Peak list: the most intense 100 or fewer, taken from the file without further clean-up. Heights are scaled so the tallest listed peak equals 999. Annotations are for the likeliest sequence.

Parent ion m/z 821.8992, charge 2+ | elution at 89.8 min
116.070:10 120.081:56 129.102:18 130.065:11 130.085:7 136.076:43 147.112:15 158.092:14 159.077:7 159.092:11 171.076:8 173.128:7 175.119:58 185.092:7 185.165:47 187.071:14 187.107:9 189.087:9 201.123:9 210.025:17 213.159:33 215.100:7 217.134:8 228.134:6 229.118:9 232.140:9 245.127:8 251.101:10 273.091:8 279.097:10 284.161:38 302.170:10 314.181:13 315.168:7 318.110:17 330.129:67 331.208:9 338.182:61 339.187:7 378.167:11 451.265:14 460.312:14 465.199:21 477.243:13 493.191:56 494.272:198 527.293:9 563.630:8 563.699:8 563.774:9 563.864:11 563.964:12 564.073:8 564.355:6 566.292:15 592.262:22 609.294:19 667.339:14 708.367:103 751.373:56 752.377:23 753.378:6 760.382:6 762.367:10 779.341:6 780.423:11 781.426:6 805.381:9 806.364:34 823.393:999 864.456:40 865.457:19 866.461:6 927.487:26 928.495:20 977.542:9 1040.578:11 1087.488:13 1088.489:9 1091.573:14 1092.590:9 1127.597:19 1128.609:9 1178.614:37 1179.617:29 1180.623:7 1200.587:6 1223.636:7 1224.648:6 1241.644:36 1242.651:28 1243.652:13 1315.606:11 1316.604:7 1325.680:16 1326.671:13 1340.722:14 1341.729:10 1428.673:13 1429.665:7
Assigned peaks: imm(F) (120.081), imm(Y) (136.076), y1-NH3 (158.092), a2 (159.077), y1 (175.119), b2 (187.071), int. SNL (315.168), b3 (318.110), y2 (338.182), y2 iso1 (339.187), y4 (566.292), y6 (751.373), y6 iso1 (752.377), y6 iso2 (753.378), b7 (779.341), y7 (864.456), y7 iso1 (865.457), y7 iso2 (866.461), y8 (977.542), y9 (1091.573), y10 (1178.614), y10 iso1 (1179.617), y10 iso2 (1180.623), y11 (1325.680)
Proposed peptide: DAMFSNLIGQLDYR (0.98)
Modified residues: none
Molecular formula: C72H111N19O23S
Error: +1.1 ppm
Share of listed intensity explained: 19%
Protein's organism: Ovis aries
Order taken from the database: D1-A2, G9-Q10, L11-D12
Probably co-isolated: STLVNSLFLTDLYR, charge 2, m/z 821.45; its peaks: b2 (189.087), b3 (302.170), y3 (451.265), y5 (667.339), y6 (780.423), y7 (927.487), y8 (1040.578), y10 (1241.644), y11 (1340.722)

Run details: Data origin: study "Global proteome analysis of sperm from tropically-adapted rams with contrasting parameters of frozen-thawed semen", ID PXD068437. Species sampled: Ovis aries. The sample: strain: hair sheep. enzyme=trypsin. Source instrument: Q Exactive Plus.